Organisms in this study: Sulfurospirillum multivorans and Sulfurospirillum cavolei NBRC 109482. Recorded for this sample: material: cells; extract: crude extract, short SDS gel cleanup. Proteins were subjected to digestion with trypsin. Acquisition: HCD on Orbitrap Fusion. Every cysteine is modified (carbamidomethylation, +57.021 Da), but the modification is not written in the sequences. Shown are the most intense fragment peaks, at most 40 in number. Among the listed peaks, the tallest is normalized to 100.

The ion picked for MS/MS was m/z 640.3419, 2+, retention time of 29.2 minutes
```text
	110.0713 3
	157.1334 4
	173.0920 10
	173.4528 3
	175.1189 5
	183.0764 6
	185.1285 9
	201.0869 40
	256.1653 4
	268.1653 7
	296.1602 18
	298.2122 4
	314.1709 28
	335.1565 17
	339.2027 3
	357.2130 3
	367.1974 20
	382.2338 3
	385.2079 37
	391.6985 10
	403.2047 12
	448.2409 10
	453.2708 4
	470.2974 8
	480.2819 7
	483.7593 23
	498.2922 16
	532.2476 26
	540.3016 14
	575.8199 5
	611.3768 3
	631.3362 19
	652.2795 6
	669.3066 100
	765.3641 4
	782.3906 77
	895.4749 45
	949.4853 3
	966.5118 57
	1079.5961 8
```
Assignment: EAIALIHENNR
Reliability: 99%
Other contenders: -
Chemical formula: C54H90N18O18; Error: +0.9 ppm; Matched intensity: 97%; Backbone bonds with an ion: 9 of 10; From protein: Fumarate reductase flavoprotein subunit (frdA, A0AA86AJI6); Order not fixed by the main ion series: none
What each peak is:
  175.12 y1 +R
  403.20 y3 +NN
  532.25 y4 +E
  669.31 y5 +H
  335.16 y5²⁺
  782.39 y6 +I
  391.70 y6²⁺
  895.47 y7 +L
  448.24 y7²⁺
  966.51 y8 +A
  483.76 y8²⁺
  1079.60 y9 +I
  540.30 y9²⁺
  575.82 y10²⁺ +A
  201.09 b2 +EA
  314.17 b3 +I
  385.21 b4 +A
  498.29 b5 +L
  611.38 b6 +I
  652.28 y5-NH3
  765.36 y6-NH3
  949.49 y8-NH3
  183.08 b2-H2O
  296.16 b3-H2O
  367.20 b4-H2O
  480.28 b5-H2O
  173.09 a2
  357.21 a4
  470.30 a5
  631.34 parent-H2O²⁺
  157.13 AI-CO internal
  185.13 AI internal
  256.17 AIA internal
  298.21 IAL internal
  110.07 imm. H